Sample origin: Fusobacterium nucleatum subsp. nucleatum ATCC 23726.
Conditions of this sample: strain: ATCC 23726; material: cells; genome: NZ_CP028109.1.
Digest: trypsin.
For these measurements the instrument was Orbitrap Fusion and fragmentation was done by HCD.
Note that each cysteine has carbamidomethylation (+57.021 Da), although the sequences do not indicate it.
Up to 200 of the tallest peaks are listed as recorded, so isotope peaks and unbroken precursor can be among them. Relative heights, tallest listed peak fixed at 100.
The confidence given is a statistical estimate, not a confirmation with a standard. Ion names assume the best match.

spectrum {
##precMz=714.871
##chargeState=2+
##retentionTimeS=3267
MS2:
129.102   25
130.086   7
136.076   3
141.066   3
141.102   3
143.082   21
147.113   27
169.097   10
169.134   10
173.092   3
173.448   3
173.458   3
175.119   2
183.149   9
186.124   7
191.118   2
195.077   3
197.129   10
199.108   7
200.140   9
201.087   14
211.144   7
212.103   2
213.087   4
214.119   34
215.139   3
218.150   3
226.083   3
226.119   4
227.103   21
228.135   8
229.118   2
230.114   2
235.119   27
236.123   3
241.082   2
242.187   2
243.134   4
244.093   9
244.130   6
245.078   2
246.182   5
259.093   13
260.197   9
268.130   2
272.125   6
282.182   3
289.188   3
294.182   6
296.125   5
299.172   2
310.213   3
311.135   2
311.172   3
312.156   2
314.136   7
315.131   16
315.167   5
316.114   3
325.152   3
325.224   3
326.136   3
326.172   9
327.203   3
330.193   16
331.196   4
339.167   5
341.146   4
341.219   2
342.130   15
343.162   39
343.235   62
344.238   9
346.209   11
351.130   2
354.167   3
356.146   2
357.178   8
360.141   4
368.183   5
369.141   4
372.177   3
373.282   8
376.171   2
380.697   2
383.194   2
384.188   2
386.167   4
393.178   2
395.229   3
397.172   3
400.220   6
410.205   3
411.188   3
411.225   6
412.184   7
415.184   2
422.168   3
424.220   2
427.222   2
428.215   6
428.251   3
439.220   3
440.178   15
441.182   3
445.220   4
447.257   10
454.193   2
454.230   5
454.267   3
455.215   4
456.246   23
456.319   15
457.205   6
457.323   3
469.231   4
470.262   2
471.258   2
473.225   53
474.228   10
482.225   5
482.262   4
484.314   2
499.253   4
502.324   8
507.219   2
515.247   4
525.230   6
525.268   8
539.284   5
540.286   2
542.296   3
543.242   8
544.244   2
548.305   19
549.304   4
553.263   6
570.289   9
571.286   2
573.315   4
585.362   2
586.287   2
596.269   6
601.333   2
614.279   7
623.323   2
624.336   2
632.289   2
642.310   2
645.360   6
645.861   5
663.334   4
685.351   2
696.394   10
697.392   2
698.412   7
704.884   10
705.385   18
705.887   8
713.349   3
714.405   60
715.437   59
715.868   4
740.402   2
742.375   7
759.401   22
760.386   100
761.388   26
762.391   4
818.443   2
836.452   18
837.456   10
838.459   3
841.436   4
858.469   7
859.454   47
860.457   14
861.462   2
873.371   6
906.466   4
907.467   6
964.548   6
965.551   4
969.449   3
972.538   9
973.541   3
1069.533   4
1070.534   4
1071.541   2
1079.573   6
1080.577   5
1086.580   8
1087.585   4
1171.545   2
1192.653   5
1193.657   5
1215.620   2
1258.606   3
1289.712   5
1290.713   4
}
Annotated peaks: y1-H2O = 129.102; y1-NH3 = 130.086; b2 = 143.082; y1 = 147.113; a3 = 186.124; y2-H2O = 200.140; internal TGA-H2O = 212.103; b3 = 214.119; y2 = 218.150; internal TGA = 230.114; internal AAE = 272.125; y3 = 289.188; internal PN(+0.98)T-H2O = 296.125; internal IVP = 310.213; internal VPN(+0.98) = 312.156; internal PN(+0.98)T = 314.136; internal AEN = 315.131; a4 = 315.167; b4-H2O = 325.152; internal NIV = 327.203; internal ENI-H2O = 339.167; b4 = 343.162; y4 = 346.209; internal ENI = 357.178; y8(2+) = 380.697; internal AAEN = 386.167; internal PN(+0.98)TT = 415.184; internal AENI = 428.215; b5-NH3 = 440.178; b5-NH3 13C = 441.182; y5 = 447.257; internal ENIV = 456.246; b5 = 457.205; a6 = 542.296; internal PN(+0.98)TTGA = 543.242; internal PN(+0.98)TTGA 13C = 544.244; y6 = 548.305; y6 13C = 549.304; b6-NH3 = 553.263; b6 = 570.289; y7 = 663.334; y8-H2O = 742.375; y8 = 760.386; y8 13C = 761.388; y8 13C2 = 762.391; y9-H2O = 841.436; y9 = 859.454; y9 13C = 860.457; y9 13C2 = 861.462; y10 = 972.538; y10 13C = 973.541; y11 = 1086.580; y11 13C = 1087.585; y12 = 1215.620
Best hit: AAAENIVPN(+0.98)TTGAAK, confident, 99%
Mods: deamidation on N9
Molecular formula: C60H101N17O23
Theoretical neutral mass: 1427.7256 Da
Explained intensity: 39%
Bonds covered: 13 of 14
Species: Fusobacterium nucleatum
Precursor neutral mass: 1427.727 Da